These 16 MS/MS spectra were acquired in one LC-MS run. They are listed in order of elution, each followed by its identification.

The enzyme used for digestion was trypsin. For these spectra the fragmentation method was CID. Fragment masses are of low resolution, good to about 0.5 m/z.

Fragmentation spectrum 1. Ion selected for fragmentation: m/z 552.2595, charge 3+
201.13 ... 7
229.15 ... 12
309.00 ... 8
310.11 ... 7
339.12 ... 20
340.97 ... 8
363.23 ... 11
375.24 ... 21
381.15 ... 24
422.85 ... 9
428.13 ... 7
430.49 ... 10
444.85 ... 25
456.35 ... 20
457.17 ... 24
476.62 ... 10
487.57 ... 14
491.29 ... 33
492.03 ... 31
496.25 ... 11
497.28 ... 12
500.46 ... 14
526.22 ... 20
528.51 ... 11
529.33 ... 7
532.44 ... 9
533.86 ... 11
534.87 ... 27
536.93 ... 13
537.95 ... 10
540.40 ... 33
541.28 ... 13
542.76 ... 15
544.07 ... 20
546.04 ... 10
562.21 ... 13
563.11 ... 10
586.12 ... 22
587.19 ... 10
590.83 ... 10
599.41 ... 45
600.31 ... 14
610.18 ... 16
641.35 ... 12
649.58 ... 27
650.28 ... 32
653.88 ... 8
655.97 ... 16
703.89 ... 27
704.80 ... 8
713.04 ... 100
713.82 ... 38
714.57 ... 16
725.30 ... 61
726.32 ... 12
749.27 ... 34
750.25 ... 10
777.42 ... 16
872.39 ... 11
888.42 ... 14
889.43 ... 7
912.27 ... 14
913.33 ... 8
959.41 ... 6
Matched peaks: 457.17: y3; 749.27: y5; 375.24: y5²⁺; 912.27: y6; 650.28: y9²⁺; 229.15: b2; 599.41: b9²⁺; 339.12: b3-H2O; 725.30: b6-H2O; 363.23: b6-H2O²⁺; 444.85: b7-H2O²⁺; 590.83: b9-H2O²⁺; 201.13: a2; 586.12: y4 or y8²⁺; 726.32: b6-H2O+i; 750.25: y5+i; 913.33: y6+i
Assignment: EVQKEEYYEFYK - 99%
Bonds covered: 5 of 11

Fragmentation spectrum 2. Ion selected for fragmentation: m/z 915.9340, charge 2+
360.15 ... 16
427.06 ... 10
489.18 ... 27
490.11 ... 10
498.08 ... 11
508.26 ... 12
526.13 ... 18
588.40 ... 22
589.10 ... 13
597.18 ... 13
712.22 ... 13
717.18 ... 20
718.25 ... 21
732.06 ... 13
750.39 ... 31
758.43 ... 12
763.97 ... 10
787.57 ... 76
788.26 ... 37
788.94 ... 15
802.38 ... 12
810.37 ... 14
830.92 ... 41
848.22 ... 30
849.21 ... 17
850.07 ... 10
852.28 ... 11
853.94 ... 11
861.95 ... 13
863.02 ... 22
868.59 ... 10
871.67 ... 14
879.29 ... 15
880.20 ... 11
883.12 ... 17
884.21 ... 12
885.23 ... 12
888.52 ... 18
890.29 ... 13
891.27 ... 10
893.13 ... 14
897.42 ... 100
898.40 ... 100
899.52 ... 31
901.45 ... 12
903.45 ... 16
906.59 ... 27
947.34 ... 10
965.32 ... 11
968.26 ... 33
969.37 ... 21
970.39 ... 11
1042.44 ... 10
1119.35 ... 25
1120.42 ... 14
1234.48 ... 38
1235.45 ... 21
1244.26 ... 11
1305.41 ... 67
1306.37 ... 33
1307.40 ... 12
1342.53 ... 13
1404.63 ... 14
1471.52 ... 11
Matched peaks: 360.15: y4; 489.18: y5; 717.18: y7; 848.22: y8; 947.34: y9; 1119.35: y11; 1234.48: y12; 1305.41: y13; 1404.63: y14; 802.38: y17²⁺; 830.92: y18²⁺; 427.06: b6; 526.13: b7; 597.18: b8; 712.22: b9; 1342.53: b15; 1471.52: b16; 965.32: b12-H2O; 498.08: a7; 490.11: y5+i; 849.21: y8+i; 1120.42: y11+i; 1235.45: y12+i; 1306.37: y13+i
Assignment: AVGAGAVADGDVMEVEGAGR - 99%
Bonds covered: 11 of 19

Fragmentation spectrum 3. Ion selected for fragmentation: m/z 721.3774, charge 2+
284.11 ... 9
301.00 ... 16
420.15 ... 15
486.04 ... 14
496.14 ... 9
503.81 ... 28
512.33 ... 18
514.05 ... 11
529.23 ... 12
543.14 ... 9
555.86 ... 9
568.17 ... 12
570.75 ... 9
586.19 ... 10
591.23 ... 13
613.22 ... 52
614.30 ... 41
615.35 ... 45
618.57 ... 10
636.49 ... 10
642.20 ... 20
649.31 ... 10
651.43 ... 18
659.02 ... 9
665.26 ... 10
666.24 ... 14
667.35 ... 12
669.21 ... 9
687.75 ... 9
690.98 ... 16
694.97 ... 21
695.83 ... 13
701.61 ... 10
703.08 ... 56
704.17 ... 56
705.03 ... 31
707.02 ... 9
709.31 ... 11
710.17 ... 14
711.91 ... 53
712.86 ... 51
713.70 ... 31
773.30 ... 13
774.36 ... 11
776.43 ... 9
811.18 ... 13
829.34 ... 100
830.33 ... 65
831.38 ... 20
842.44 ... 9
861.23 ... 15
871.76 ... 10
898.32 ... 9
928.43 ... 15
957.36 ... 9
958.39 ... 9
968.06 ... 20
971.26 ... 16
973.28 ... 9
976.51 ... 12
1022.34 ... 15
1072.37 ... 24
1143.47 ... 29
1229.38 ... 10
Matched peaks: 420.15: y3; 829.34: y7; 928.43: y8; 1229.38: y11; 615.35: y11²⁺; 514.05: b5; 613.22: b6; 710.17: b7; 1022.34: b10; 586.19: y5-H2O; 496.14: b5-H2O; 711.91: precursor-H2O²⁺; 830.33: y7+i
Assignment: IVEGDVPQALMNR - 99%
Bonds covered: 5 of 12

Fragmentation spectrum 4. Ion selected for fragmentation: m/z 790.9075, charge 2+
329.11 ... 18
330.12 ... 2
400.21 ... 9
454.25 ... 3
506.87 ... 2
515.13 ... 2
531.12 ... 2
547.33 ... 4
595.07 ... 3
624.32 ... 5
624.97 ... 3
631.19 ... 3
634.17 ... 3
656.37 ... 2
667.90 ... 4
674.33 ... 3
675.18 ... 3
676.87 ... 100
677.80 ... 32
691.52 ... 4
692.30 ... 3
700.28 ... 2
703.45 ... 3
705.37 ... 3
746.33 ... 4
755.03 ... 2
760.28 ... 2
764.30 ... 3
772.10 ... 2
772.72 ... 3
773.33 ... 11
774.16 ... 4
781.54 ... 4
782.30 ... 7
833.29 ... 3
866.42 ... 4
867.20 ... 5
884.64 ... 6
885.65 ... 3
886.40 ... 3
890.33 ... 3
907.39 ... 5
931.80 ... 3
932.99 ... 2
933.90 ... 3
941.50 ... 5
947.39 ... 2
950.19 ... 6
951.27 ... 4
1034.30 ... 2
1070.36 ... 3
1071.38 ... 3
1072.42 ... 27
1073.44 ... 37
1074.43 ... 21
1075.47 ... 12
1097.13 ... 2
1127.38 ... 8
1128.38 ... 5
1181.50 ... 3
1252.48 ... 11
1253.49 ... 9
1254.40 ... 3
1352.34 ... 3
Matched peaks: 329.11: y3; 400.21: y4; 547.33: y5; 634.17: y6; 907.39: y9; 1070.36: y10; 1127.38: y11; 454.25: b5; 674.33: b7; 947.39: b10; 1181.50: b12; 1252.48: b13; 1128.38: y11+i; 1253.49: b13+i
Assignment: VVAALGYDTGSFAPGR - 99%
Bonds covered: 7 of 15

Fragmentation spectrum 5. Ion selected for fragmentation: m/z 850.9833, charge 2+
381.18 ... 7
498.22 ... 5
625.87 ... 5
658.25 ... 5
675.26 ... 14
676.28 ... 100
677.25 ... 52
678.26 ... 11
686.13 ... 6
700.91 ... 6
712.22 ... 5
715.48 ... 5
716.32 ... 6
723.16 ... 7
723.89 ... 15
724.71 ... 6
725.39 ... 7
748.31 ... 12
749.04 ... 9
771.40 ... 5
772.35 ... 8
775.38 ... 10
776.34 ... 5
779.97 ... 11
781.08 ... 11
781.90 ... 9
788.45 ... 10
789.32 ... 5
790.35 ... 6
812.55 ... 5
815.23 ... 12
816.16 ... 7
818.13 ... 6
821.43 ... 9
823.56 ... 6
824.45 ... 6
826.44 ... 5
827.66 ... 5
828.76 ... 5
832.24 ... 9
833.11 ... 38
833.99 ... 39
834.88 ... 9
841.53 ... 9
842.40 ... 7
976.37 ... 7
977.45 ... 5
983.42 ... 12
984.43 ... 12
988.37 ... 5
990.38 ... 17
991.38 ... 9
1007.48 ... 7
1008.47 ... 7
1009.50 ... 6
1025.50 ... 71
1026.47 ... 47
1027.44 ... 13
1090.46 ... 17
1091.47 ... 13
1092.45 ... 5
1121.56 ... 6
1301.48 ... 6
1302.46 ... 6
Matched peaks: 381.18: y3; 676.28: y6; 775.38: y7; 976.37: y9; 725.39: b8; 812.55: b9; 1025.50: b11; 658.25: y6-H2O; 1007.48: b11-H2O; 1008.47: b11-NH3; 677.25: y6+i; 776.34: y7+i; 977.45: y9+i; 1009.50: b11-NH3+i; 1026.47: b11+i
Assignment: IVIIASGASNVPPTSFK - 90%
Bonds covered: 5 of 16

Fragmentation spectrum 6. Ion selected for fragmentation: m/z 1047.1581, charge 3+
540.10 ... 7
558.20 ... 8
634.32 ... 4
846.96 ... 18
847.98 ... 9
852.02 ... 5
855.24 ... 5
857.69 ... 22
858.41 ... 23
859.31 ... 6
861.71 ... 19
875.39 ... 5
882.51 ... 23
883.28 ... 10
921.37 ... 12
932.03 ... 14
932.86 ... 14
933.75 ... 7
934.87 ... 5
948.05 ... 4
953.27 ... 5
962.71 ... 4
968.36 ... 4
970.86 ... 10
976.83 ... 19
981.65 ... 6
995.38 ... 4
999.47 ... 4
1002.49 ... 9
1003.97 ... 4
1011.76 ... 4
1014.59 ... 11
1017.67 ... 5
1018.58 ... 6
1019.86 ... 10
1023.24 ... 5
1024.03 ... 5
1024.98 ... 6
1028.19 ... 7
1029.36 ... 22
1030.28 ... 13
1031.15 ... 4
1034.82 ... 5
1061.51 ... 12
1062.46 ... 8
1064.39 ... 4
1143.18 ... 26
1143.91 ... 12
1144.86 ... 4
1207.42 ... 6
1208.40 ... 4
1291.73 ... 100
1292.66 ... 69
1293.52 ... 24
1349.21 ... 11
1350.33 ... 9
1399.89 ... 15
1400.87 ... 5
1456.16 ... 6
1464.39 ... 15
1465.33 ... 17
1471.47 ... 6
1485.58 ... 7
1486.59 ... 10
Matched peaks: 846.96: y14²⁺; 882.51: y15²⁺; 932.03: y16²⁺; 981.65: y17²⁺; 1061.51: y18²⁺; 1143.18: y19²⁺; 1291.73: y22²⁺; 861.71: y22³⁺; 1349.21: y23²⁺; 1399.89: y24²⁺; 1464.39: y25²⁺; 976.83: y25³⁺; 558.20: b5; 1018.58: b9
Assignment: VIETDPAEYC(+57.02)VVAPDTEIYC(+57.02)EGEPVKR - 90%
Bonds covered: 10 of 26

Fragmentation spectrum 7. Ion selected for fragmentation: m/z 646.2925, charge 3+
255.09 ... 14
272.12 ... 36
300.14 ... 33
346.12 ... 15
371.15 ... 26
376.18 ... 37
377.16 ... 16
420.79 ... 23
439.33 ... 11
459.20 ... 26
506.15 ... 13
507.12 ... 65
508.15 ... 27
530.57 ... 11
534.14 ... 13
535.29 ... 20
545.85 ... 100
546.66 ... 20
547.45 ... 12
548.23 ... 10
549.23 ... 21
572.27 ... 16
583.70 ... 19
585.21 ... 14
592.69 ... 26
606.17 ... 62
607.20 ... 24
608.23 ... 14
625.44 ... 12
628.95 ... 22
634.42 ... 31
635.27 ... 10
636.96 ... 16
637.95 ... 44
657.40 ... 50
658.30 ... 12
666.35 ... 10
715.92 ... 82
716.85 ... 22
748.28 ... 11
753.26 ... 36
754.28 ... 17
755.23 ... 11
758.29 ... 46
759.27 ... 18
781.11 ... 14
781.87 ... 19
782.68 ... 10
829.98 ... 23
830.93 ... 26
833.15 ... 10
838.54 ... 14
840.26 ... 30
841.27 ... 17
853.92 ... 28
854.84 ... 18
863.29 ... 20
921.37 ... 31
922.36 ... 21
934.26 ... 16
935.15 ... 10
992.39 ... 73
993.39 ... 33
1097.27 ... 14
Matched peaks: 376.18: y3; 507.12: y4; 606.17: y5; 753.26: y6; 840.26: y7; 420.79: y7²⁺; 530.57: y9²⁺; 863.29: y14²⁺; 585.21: b5; 748.28: b6; 934.26: b8; 549.23: b9²⁺; 592.69: b10²⁺; 666.35: b11²⁺; 715.92: b12²⁺; 838.54: b14²⁺; 583.70: b10-H2O²⁺; 657.40: b11-H2O²⁺; 508.15: y4+i; 607.20: y5+i; 754.28: y6+i; 841.27: y7+i; 935.15: b8+i
Assignment: LVEDQYEGYSFVMNDK - 99%
Bonds covered: 11 of 15

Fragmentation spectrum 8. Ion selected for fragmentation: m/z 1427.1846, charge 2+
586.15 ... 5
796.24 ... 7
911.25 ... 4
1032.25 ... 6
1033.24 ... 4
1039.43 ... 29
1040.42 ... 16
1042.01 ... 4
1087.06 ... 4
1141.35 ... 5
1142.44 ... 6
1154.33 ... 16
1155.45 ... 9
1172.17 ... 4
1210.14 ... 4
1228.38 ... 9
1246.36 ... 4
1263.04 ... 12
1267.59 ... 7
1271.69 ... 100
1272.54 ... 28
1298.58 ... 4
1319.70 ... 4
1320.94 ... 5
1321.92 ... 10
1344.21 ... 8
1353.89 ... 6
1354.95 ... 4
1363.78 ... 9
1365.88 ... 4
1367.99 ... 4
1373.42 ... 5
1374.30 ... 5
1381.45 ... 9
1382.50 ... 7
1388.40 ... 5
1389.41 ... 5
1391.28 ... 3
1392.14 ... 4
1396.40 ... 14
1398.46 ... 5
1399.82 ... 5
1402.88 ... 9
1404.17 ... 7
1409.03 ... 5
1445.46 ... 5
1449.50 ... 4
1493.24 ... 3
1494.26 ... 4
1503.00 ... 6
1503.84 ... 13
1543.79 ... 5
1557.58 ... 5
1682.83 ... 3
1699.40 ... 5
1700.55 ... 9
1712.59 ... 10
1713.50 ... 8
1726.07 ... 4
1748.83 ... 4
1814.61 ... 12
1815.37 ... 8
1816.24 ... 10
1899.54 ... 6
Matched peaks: 586.15: y5; 1039.43: y9; 1154.33: y10; 1267.59: y11; 1381.45: y12; 1712.59: y15; 1271.69: y24²⁺; 1320.94: y25²⁺; 1141.35: b12; 1228.38: b13; 1814.61: b18; 1040.42: y9+i; 1155.45: y10+i; 1382.50: y12+i; 1713.50: y15+i
Assignment: VLVPGSESGESVSDENLDPDQILNDPK - 90%
Bonds covered: 9 of 26

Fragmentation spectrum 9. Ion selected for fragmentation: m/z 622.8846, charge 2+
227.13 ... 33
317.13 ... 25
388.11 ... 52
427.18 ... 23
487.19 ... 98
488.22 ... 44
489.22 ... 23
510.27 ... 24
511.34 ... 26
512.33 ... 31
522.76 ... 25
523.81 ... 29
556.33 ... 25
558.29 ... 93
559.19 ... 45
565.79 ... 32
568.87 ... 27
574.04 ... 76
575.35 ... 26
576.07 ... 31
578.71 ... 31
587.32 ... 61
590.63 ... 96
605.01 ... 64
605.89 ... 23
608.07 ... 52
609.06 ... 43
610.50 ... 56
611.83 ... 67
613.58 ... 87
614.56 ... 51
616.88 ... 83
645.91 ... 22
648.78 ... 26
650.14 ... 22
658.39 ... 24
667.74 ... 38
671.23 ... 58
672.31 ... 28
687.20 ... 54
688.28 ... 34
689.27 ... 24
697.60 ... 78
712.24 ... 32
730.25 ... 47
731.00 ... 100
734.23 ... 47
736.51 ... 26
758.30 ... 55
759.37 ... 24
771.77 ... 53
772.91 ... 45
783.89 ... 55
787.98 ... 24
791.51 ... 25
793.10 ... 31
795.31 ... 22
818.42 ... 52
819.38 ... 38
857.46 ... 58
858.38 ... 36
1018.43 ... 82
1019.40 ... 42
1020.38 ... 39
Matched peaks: 388.11: y3; 487.19: y4; 558.29: y5; 671.23: y6; 818.42: y7; 1018.43: y9; 227.13: b2; 427.18: b4; 574.04: b5; 687.20: b6; 758.30: b7; 857.46: b8; 613.58: precursor-H2O²⁺; 559.19: y5+i; 672.31: y6+i; 759.37: b7+i; 858.38: b8+i; 1019.40: y9+i
Assignment: ILAEFIAVQLK - 99%
Bonds covered: 6 of 10

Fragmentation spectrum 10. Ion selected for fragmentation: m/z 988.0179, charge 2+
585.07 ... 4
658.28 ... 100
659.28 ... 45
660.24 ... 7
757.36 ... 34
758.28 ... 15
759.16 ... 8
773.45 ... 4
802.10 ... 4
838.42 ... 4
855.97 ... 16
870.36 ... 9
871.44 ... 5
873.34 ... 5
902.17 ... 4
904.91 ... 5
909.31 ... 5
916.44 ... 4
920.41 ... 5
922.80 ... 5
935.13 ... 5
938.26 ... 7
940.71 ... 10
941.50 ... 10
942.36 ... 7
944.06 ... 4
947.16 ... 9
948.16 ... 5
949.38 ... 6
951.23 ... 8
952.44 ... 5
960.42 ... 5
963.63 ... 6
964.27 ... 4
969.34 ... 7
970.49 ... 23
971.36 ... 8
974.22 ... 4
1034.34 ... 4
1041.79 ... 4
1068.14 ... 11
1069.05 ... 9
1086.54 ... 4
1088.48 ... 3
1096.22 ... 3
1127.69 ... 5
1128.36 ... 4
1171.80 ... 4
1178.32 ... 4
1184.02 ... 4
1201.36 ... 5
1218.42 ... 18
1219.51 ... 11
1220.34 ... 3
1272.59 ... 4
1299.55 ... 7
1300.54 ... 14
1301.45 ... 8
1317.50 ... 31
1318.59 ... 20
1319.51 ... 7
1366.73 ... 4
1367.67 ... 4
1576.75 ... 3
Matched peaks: 658.28: y6; 757.36: y7; 870.36: y8; 941.50: y9; 1576.75: y15; 838.42: y16²⁺; 1034.34: b9; 1218.42: b11; 1317.50: b12; 1201.36: b11-NH3; 1300.54: b12-NH3; 659.28: y6+i; 758.28: y7+i; 871.44: y8+i; 942.36: y9+i; 1219.51: b11+i; 1301.45: b12-NH3+i; 1318.59: b12+i
Assignment: IWVYNGDADAIVPLTATR - 90%
Bonds covered: 6 of 17

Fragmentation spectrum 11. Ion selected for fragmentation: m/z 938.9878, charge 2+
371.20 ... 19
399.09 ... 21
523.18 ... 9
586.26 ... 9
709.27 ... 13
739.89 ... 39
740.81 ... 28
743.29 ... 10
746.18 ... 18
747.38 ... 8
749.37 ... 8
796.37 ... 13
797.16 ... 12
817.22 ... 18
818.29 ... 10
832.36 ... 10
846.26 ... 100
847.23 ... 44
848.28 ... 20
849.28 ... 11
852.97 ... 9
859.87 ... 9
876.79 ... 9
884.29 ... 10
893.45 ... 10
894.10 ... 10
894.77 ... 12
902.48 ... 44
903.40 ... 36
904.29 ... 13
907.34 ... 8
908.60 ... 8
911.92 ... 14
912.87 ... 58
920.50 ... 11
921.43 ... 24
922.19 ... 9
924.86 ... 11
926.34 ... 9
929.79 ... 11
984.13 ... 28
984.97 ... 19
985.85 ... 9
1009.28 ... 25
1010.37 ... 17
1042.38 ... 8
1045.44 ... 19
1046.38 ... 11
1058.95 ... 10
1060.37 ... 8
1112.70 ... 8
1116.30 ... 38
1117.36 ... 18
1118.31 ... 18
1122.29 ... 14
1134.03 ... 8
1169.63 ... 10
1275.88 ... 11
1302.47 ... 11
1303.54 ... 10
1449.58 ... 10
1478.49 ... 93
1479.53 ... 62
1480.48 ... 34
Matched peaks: 746.18: y7; 817.22: y8; 1045.44: y10; 523.18: y10²⁺; 1116.30: y11; 1302.47: y13; 1449.58: y14; 832.36: b9; 1060.37: b11; 743.29: b8-H2O; 1042.38: b11-H2O; 929.79: precursor-H2O²⁺; 747.38: y7+i; 818.29: y8+i; 1046.38: y10+i; 1117.36: y11+i; 1303.54: y13+i
Assignment: LGSAVFSVADLADDAAQVK - 90%
Bonds covered: 6 of 18

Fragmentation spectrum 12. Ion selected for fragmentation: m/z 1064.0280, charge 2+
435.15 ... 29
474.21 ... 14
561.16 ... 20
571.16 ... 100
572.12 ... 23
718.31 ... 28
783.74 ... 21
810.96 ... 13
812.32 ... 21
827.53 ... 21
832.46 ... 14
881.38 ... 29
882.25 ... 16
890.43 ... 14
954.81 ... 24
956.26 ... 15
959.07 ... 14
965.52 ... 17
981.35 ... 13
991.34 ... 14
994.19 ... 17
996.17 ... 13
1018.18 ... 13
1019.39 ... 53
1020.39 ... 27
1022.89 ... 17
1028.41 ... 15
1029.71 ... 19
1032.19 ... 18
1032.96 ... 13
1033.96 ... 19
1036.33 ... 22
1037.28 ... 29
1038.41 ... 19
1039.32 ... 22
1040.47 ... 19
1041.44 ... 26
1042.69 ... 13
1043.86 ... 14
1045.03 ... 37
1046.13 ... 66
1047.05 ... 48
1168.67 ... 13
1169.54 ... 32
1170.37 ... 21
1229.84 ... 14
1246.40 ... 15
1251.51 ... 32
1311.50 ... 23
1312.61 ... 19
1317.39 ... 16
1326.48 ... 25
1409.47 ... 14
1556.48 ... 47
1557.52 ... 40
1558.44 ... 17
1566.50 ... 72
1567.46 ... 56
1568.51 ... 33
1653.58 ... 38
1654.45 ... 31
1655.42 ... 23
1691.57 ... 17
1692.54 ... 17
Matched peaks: 571.16: y5; 718.31: y6; 881.38: y7; 994.19: y8; 1566.50: y14; 783.74: y14²⁺; 1653.58: y15; 827.53: y15²⁺; 561.16: b5; 1032.19: b10; 1246.40: b12; 1409.47: b13; 1556.48: b14; 474.21: y4 or b4; 572.12: y5+i; 882.25: y7+i; 1557.52: b14+i; 1567.46: y14+i; 1654.45: y15+i
Assignment: FNIVSPGADMTIYFPPTEK - 90%
Bonds covered: 7 of 18

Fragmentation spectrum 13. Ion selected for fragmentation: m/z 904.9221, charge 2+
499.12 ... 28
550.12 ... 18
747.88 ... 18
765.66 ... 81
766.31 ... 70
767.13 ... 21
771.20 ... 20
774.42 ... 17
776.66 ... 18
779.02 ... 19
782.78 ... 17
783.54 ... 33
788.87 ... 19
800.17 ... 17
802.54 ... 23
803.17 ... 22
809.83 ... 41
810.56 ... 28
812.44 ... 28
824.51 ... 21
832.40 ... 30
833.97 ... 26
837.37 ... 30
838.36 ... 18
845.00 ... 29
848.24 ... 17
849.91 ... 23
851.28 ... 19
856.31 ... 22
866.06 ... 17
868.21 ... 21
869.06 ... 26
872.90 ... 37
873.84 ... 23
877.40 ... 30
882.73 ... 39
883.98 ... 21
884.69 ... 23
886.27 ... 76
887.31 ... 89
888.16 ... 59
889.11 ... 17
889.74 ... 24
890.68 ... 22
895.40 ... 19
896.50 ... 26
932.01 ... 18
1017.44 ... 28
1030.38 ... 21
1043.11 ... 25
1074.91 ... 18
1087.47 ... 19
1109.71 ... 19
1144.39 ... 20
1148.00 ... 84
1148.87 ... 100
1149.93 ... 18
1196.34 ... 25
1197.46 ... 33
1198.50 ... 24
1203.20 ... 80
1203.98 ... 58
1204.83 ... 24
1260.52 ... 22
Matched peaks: 550.12: y4; 766.31: y6; 837.37: y7; 1144.39: b11; 767.13: y6+i; 838.36: y7+i
Assignment: GMIEEALEVATDPDYR - 90%
Bonds covered: 4 of 15

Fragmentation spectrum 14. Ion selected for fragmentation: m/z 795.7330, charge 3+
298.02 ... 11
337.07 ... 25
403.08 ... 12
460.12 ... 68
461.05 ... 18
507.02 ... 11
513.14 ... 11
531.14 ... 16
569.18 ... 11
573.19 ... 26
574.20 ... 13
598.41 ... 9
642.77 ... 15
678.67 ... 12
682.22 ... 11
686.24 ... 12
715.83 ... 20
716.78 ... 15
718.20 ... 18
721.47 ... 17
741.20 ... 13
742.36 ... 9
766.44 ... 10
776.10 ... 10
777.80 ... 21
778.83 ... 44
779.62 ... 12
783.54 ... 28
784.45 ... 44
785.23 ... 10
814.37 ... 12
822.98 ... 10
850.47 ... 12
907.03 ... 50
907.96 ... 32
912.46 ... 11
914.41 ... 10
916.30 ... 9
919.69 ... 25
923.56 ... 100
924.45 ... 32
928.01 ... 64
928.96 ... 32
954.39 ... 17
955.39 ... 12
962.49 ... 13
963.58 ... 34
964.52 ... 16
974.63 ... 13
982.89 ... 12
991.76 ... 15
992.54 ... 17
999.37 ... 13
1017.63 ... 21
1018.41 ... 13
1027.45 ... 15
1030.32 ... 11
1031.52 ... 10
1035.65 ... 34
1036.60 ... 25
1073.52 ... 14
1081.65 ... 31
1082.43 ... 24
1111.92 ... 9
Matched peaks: 460.12: y4; 573.19: y5; 686.24: y6; 814.37: y7; 822.98: y14²⁺; 928.01: y16²⁺; 1035.65: y18²⁺; 531.14: b5; 741.20: b7; 954.39: b9; 850.47: b15²⁺; 907.03: b16²⁺; 963.58: b17²⁺; 298.02: b3-H2O; 513.14: b5-H2O; 403.08: y3 or b4; 461.05: y4+i; 955.39: b9+i
Assignment: DTVSQPINVTC(+57.02)EVQQLLGNNR - 90%
Bonds covered: 8 of 20

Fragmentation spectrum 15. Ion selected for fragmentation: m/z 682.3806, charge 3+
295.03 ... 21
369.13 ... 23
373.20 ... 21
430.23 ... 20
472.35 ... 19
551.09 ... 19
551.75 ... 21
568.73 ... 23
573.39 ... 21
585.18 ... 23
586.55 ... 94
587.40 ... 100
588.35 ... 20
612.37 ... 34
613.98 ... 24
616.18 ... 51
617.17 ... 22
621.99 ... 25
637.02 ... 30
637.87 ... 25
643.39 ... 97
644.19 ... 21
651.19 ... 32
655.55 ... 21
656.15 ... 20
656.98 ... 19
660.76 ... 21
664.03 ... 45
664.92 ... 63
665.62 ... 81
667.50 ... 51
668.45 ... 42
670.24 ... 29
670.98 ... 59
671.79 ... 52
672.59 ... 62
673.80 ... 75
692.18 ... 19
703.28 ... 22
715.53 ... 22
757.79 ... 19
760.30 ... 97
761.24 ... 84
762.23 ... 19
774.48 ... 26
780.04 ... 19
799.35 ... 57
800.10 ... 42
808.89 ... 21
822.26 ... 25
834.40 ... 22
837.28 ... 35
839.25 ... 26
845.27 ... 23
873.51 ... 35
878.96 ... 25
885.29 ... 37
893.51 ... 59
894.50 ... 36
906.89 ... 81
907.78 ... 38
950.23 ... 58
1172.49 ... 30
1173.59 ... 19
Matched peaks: 373.20: y3; 430.23: y4; 616.18: y5; 703.28: y6; 760.30: y7; 873.51: y8; 757.79: y15²⁺; 885.29: y18²⁺; 692.18: b6; 834.40: b8; 551.09: b11²⁺; 1172.49: b12; 586.55: b12²⁺; 643.39: b13²⁺; 715.53: b15²⁺; 837.28: b17²⁺; 893.51: b18²⁺; 950.23: b19²⁺; 799.35: b16-H2O²⁺; 617.17: y5+i; 1173.59: b12+i
Assignment: LYAAIC(+57.02)AAPAVALGSWGLLK - 90%
Bonds covered: 13 of 19

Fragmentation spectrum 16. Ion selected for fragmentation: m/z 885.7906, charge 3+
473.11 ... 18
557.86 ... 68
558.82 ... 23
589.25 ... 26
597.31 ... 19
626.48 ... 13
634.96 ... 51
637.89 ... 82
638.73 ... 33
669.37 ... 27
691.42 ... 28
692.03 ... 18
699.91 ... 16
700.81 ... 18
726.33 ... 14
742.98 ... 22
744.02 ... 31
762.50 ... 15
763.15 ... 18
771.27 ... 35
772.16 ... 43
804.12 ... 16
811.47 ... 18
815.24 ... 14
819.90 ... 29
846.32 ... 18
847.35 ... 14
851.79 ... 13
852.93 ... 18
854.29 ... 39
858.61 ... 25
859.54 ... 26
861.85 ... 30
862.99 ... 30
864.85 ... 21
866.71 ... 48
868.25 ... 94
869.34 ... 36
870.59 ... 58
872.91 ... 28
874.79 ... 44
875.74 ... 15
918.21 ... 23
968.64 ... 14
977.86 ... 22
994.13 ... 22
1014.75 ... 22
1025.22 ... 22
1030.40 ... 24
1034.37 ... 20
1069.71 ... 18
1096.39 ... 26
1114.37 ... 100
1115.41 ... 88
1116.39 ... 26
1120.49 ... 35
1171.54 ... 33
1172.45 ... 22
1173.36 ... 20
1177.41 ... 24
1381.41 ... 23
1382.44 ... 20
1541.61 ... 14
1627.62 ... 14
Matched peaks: 589.25: y5; 1114.37: y10; 557.86: y10²⁺; 637.89: y11²⁺; 742.98: y13²⁺; 994.13: y18²⁺; 669.37: b6; 1171.54: b11; 634.96: b12²⁺; 691.42: b13²⁺; 1541.61: b14; 771.27: b14²⁺; 819.90: b15²⁺; 977.86: b18²⁺; 1034.37: b19²⁺; 1069.71: b20²⁺; 762.50: b14-H2O²⁺; 968.64: b18-H2O²⁺; 1025.22: b19-H2O²⁺; 918.21: y8 or b17-H2O²⁺; 1115.41: y10+i; 1172.45: b11+i
Assignment: VPVLFITGDNDPLC(+57.02)PVDTLAELEK - 90%
Bonds covered: 9 of 23